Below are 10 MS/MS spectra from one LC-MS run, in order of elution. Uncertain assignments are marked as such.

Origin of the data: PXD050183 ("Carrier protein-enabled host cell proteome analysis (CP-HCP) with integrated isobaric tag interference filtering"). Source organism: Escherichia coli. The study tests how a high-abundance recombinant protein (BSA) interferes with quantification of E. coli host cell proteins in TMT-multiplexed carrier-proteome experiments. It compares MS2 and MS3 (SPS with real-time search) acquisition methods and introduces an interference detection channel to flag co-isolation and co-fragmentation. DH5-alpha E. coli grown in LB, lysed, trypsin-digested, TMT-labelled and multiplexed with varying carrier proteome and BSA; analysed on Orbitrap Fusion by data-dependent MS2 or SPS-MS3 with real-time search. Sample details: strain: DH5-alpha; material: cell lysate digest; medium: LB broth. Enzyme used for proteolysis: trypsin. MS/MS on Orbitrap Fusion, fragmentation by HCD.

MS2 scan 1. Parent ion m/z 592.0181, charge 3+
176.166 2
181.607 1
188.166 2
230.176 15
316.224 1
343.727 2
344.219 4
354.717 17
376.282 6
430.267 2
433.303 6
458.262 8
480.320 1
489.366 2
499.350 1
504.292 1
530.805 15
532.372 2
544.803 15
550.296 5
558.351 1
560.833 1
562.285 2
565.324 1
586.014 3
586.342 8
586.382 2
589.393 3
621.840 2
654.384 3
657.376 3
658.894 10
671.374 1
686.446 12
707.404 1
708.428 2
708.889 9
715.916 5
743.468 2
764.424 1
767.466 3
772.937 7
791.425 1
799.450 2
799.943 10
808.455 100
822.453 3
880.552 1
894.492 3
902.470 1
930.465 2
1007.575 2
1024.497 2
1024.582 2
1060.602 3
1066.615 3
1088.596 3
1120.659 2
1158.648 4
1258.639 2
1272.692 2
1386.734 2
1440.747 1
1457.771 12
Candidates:
1. [+229.1629]-NNPVLIGEPGVGK[+229.1629] with a sodium ion in place of a proton (+21.982 Da) (unlocalised) - good
Neutral mass: 1773.032 Da
Peaks accounted for:
* 316.224 = a1
* 343.727 = y5++
* 344.219 = b1
* 376.282 = y1
* 430.267 = a2
* 433.303 = y2
* 458.262 = b2
* 480.320 = int(PVLIG)
* 504.292 = y8++
* 532.372 = y3
* 560.833 = y9++
* 586.014 = precursor-H2O+++
* 586.342 = precursor-NH3+++
* 589.393 = y4
* 654.384 = b4
* 658.894 = y11++
* 686.446 = y5
* 707.404 = y12-NH3++
* 715.916 = y12++
* 767.466 = b5
* 880.552 = b6
* 894.492 = y7
* 1007.575 = y8
* 1060.602 = a8
* 1088.596 = b8
* 1120.659 = y9

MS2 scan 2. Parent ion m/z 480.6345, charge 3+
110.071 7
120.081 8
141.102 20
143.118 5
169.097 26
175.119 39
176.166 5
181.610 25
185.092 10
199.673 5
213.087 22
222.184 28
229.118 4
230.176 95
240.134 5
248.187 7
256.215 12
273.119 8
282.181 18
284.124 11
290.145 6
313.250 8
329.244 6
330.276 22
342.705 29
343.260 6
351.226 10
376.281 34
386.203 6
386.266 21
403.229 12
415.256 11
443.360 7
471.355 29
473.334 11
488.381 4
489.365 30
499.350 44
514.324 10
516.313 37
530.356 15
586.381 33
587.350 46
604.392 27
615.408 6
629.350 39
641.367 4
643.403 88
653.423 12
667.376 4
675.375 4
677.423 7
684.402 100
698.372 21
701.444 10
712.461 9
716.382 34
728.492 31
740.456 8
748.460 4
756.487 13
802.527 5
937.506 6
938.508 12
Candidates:
1. K[+229.1629]IDGIPALLDR - firm
Modified residues: a TMT 6/10/11-plex tag on K1
Matched intensity: 35%
Neutral mass: 1438.882 Da
Peaks accounted for:
* 175.119 = y1
* 273.119 = y2-NH3
* 282.181 = int(IPA)
* 290.145 = y2
* 342.705 = y6++
* 386.203 = y3-NH3
* 403.229 = y3
* 516.313 = y4
* 586.381 = b3
* 587.350 = y5
* 643.403 = b4
* 667.376 = y6-NH3
* 684.402 = y6
* 756.487 = b5

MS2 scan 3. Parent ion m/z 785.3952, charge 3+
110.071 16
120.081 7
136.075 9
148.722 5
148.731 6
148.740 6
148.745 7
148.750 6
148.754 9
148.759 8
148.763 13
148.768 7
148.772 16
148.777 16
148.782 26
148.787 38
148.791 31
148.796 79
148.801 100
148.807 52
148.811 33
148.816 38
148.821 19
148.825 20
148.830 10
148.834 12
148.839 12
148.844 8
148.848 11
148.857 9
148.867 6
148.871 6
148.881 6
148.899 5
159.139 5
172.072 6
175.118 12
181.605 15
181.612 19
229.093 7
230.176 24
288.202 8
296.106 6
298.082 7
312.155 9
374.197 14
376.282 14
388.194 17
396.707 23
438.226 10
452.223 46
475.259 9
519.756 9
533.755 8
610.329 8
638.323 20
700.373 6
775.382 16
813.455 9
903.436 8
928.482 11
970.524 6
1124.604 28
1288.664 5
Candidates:
1. [+229.1629]-MNYHQYYPVDIVNGPGTR picked at isotope +1 - firm
Modified residues: a TMT 6/10/11-plex tag on the N-terminus
Matched intensity: 22%
Neutral mass: 2353.164 Da (M+1 peak)
Peaks accounted for:
* 110.071 = immonium H
* 136.075 = immonium Y
* 175.118 = y1
* 312.155 = int(PVD)
* 388.194 = b4++
* 452.223 = b5++
* 475.259 = b2
* 533.755 = b6++
* 610.329 = a3
* 638.323 = b3
* 700.373 = y7
* 775.382 = b4
* 813.455 = y8
* 903.436 = b5
* 928.482 = y9
* 1124.604 = y11

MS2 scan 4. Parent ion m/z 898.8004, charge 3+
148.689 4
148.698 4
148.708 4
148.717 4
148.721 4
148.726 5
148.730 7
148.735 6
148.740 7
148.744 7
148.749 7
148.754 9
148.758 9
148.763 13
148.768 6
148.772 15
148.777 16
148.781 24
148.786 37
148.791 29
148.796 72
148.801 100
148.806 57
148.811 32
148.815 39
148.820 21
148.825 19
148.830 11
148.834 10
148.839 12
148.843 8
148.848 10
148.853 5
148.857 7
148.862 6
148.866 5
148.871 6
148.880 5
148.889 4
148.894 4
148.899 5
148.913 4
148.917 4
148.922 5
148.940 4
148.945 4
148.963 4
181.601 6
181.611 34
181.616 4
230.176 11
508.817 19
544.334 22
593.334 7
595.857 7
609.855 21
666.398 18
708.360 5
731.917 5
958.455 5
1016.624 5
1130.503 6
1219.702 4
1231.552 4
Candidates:
1. [+229.1629]-K[+229.1629]QSVDAMLMTGDSYDC[+57.0215]GK[+229.1629] picked at isotope +1 - good
Modified residues: a TMT 6/10/11-plex tag on the N-terminus, a TMT 6/10/11-plex tag on K1, carbamidomethylation on C16 and a TMT 6/10/11-plex tag on K18
Matched intensity: 14%
Neutral mass: 2693.379 Da (M+1 peak)
Peaks accounted for:
* 508.817 = b5++
* 544.334 = b6++
* 593.334 = y3
* 609.855 = b7++
* 666.398 = b8++
* 708.360 = y4
* 731.917 = b9++
* 958.455 = y6
* 1016.624 = b5
* 1130.503 = y8
* 1231.552 = y9

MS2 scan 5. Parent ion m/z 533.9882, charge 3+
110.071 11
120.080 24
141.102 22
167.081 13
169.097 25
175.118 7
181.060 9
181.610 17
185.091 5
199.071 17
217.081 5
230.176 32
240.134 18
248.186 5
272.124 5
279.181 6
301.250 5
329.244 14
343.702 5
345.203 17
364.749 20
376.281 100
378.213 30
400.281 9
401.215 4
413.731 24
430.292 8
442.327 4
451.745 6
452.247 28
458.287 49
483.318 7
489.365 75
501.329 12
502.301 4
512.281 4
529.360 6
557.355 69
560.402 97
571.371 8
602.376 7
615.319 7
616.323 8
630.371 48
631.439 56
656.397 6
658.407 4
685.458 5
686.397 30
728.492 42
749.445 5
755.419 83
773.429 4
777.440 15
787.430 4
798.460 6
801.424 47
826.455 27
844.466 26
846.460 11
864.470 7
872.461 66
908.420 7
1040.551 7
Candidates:
1. [+229.1629]-DLVES[+27.9949]APAALK[+229.1629] - good
Modified residues: a TMT 6/10/11-plex tag on the N-terminus, formylation on S5 and a TMT 6/10/11-plex tag on K11
Matched intensity: 57%
Neutral mass: 1598.943 Da
Peaks accounted for:
* 141.102 = int(AP-CO)
* 169.097 = int(AP)
* 345.203 = b1
* 364.749 = y5++
* 376.281 = y1
* 430.292 = a2
* 458.287 = b2
* 489.365 = y2
* 529.360 = a3
* 557.355 = b3
* 560.402 = y3
* 631.439 = y4
* 658.407 = a4
* 686.397 = b4
* 728.492 = y5
* 773.429 = a5
* 801.424 = b5
* 844.466 = a6
* 872.461 = b6
* 1040.551 = b8

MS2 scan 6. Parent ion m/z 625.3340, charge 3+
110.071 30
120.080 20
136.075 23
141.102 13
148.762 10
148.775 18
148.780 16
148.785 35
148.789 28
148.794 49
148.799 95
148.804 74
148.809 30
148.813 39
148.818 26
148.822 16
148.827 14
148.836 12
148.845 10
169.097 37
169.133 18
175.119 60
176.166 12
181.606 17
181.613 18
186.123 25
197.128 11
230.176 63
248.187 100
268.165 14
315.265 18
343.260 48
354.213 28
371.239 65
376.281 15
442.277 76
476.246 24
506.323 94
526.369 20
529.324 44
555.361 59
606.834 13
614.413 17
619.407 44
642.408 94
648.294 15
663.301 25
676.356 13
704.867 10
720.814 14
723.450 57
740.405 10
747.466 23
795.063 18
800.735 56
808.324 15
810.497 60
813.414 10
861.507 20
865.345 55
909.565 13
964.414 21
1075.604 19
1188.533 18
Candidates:
1. [+229.1629]-ELGIPAVVGC[+57.0215]GDATER picked at isotope +1 - firm
Modified residues: a TMT 6/10/11-plex tag on the N-terminus and carbamidomethylation on C10
Matched intensity: 17%
Neutral mass: 1872.980 Da (M+1 peak)
Peaks accounted for:
* 175.119 = y1
* 476.246 = y4
* 642.408 = b4
* 648.294 = y6
* 808.324 = y7
* 810.497 = b6
* 865.345 = y8
* 909.565 = b7
* 964.414 = y9

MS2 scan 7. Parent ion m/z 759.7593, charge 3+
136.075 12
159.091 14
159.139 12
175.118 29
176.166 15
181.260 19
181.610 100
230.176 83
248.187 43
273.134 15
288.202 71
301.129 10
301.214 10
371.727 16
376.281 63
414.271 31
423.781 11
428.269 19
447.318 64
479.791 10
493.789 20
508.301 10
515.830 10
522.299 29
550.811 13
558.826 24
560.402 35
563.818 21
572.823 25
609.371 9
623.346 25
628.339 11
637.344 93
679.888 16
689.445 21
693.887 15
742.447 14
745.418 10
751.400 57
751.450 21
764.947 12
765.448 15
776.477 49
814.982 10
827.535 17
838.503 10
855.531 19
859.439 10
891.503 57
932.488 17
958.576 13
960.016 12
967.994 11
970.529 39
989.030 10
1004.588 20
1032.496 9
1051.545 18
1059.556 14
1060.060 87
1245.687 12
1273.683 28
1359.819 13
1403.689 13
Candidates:
1. [+229.1629]-RGELGIMGTELN[+0.9840]SELAK[+229.1629] - firm
Modified residues: a TMT 6/10/11-plex tag on the N-terminus, deamidation on N12 and a TMT 6/10/11-plex tag on K17
Matched intensity: 44%
Neutral mass: 2276.256 Da
Peaks accounted for:
* 371.727 = b5++
* 376.281 = y1
* 428.269 = b6++
* 447.318 = y2
* 493.789 = b7++
* 522.299 = b8++
* 560.402 = y3
* 563.818 = b9-H2O++
* 572.823 = b9++
* 628.339 = b10-H2O++
* 637.344 = b10++
* 689.445 = y4
* 693.887 = b11++
* 742.447 = b5
* 751.400 = b12++
* 776.477 = y5
* 827.535 = a6
* 838.503 = b6-NH3
* 855.531 = b6
* 859.439 = b14++
* 891.503 = y6
* 1004.588 = y7
* 1245.687 = a10
* 1273.683 = b10

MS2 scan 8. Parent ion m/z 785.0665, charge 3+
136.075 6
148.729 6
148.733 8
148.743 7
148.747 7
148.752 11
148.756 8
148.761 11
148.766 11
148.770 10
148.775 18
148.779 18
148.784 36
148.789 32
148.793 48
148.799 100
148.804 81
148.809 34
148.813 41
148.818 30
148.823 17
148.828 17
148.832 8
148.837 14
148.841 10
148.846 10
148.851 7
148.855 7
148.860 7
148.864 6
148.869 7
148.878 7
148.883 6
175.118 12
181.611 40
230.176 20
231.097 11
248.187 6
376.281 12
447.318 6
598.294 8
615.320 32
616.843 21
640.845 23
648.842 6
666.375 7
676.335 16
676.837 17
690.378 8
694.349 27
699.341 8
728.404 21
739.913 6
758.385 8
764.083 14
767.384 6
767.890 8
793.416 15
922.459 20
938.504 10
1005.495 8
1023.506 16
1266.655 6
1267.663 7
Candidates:
1. [+229.1629]-GFMEVETPMM[+15.9949]QVIPGGASAR - tentative
2. [+229.1629]-GFMEVETPM[+15.9949]MQVIPGGASAR - tentative
Neutral mass: 2352.178 Da
Peaks accounted for, assuming the first:
* 175.118 = y1
* 598.294 = y7-NH3
* 615.320 = y7
* 676.335 = b4-H2O
* 694.349 = b4
* 728.404 = y8
* 793.416 = b5
* 922.459 = b6
* 938.504 = y10-NH3
* 1005.495 = b7-H2O
* 1023.506 = b7

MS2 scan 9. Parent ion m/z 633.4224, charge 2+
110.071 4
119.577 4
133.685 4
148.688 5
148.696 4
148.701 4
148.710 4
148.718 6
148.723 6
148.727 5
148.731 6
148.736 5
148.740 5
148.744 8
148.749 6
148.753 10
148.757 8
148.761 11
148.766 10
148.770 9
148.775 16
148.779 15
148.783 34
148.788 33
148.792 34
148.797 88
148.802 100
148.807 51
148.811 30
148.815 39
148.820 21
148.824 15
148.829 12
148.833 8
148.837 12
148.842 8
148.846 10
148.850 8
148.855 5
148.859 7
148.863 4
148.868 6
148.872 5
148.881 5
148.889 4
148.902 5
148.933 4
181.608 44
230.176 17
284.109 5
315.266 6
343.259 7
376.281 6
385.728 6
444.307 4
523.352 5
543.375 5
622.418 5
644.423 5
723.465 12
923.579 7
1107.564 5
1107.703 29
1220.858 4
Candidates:
1. [+229.1629]-LTVTVFK[+229.1629] - good
Modified residues: a TMT 6/10/11-plex tag on the N-terminus and a TMT 6/10/11-plex tag on K7
Matched intensity: 7%
Neutral mass: 1264.830 Da
Peaks accounted for:
* 315.266 = a1
* 343.259 = b1
* 376.281 = y1
* 444.307 = b2
* 523.352 = y2
* 543.375 = b3
* 622.418 = y3
* 644.423 = b4
* 723.465 = y4
* 923.579 = y6

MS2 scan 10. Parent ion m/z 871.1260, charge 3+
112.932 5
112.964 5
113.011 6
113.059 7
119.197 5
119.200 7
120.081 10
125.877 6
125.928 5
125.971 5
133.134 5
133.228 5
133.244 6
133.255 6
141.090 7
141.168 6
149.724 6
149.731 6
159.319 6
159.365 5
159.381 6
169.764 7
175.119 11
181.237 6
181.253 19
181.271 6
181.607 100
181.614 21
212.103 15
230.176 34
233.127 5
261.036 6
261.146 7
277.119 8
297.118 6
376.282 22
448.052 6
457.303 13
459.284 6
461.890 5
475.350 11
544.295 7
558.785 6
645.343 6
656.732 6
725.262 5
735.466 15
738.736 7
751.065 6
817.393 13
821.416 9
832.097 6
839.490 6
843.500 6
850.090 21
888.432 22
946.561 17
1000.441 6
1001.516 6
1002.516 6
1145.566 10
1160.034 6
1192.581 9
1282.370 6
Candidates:
1. [+229.1629]-AEGGTGDAISGFEGSVPNPYVK[+229.1629] picked at isotope +1 - good
Modified residues: a TMT 6/10/11-plex tag on the N-terminus and a TMT 6/10/11-plex tag on K22
Matched intensity: 23%
Neutral mass: 2610.356 Da (M+1 peak)
Peaks accounted for:
* 120.081 = immonium F
* 376.282 = y1
* 459.284 = a3
* 475.350 = y2
* 544.295 = b4
* 645.343 = b5
* 735.466 = y4
* 817.393 = b7
* 888.432 = b8
* 946.561 = y6
* 1001.516 = b9
* 1002.516 = b9 13C
* 1145.566 = b11